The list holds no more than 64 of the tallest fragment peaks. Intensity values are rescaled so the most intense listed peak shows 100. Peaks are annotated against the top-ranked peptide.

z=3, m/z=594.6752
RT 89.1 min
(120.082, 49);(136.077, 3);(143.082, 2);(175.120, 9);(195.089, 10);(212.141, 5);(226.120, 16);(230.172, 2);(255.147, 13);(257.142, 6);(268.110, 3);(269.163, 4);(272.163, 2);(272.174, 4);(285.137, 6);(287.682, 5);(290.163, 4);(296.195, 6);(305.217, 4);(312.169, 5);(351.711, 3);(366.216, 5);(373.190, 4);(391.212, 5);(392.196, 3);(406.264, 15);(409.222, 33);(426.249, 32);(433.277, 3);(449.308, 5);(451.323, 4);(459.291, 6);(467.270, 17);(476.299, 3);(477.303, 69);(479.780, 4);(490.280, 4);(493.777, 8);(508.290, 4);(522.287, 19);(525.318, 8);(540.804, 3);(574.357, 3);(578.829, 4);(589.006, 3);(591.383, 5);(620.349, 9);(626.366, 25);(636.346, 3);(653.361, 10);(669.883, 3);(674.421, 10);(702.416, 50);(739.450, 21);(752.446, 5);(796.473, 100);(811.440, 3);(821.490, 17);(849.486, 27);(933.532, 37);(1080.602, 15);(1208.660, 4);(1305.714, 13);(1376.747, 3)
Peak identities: y1 +R (175.120), y2 +P (272.174), y4 +PG (426.249), y5 +V (525.318), y6 +T (626.366), y7 +L (739.450), y8 +G (796.473), y9 +H (933.532), y9++ (467.270), y10 +F (1080.602), y10++ (540.804), y11 +Q (1208.660), y12 +P (1305.714), y12++ (653.361), y13 +A (1376.747), b1 +(tmtpro)-T (406.264), b2 +A (477.303), b3 +P (574.357), b4 +Q (702.416), b5 +F (849.486), b6++ +H (493.777), b7++ +G (522.287), b8++ +L (578.829), y2-NH3 (255.147), y3-NH3 (312.169), y4-NH3 (409.222), y5-NH3 (508.290), b2-H2O (459.291), b9-H2O++ (620.349), b10-H2O++ (669.883), a2 (449.308), a4 (674.421), a5 (821.490), HG internal (195.089), PQ internal (226.120), FH-CO internal (257.142), GLT internal (272.163), FH internal (285.137), PQF internal (373.190), imm(F) (120.082), whole tag (305.217)
Leading candidate: (tmtpro)-TAPQFHGLTVPGPR - 99%
Calculated mass: 1780.9909 Da; Mass error: +7.2 ppm; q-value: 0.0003; Order not shown by the fragments: P11-G12

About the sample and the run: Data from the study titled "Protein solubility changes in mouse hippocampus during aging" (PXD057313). Organism(s): Mus musculus. Experimental condition: run type: fraction series; material: hippocampus; fraction: 1. Enzyme: trypsin. Which instrument and fragmentation? Orbitrap Exploris 480 and HCD.